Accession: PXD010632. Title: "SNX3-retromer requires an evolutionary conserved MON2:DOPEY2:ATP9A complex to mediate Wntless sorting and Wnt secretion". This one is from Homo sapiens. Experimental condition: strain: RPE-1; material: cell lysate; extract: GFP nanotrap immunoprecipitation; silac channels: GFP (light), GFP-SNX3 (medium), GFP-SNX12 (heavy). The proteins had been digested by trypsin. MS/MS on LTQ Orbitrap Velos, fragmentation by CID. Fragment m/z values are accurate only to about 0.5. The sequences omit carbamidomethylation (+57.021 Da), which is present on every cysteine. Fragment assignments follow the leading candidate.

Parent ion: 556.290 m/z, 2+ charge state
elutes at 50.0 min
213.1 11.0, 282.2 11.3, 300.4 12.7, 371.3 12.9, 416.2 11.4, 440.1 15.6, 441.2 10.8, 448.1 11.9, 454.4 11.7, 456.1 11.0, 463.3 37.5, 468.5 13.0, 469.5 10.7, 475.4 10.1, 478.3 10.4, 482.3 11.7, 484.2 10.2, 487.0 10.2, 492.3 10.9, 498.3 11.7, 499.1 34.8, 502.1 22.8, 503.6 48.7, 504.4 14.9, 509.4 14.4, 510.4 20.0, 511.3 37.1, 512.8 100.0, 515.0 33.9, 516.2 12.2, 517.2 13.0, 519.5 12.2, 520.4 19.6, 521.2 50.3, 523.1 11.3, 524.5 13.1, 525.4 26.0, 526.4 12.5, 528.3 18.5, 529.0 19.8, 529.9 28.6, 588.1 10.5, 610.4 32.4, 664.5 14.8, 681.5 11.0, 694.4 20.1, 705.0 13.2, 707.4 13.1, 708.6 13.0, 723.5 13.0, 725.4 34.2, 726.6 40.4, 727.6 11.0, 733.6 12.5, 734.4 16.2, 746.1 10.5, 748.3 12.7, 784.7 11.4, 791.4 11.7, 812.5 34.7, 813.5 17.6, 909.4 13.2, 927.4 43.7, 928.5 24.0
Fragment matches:
y4: 440.1
b5-H2O: 484.2
b5: 502.1
y5: 511.3
y10^2: 512.8
y6: 610.4
y7-H2O: 707.4
y7: 725.4
y8: 812.5
y8 isotope: 813.5
y9: 927.4
y9 isotope: 928.5
Best hit: SPDSDVAATLK(+8.01) (99%)
Modifications: a heavy SILAC label on K11
Chemical formula: C40[13C]6H78N10[15N]2O19
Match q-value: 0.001
Observed mass: 1110.565 Da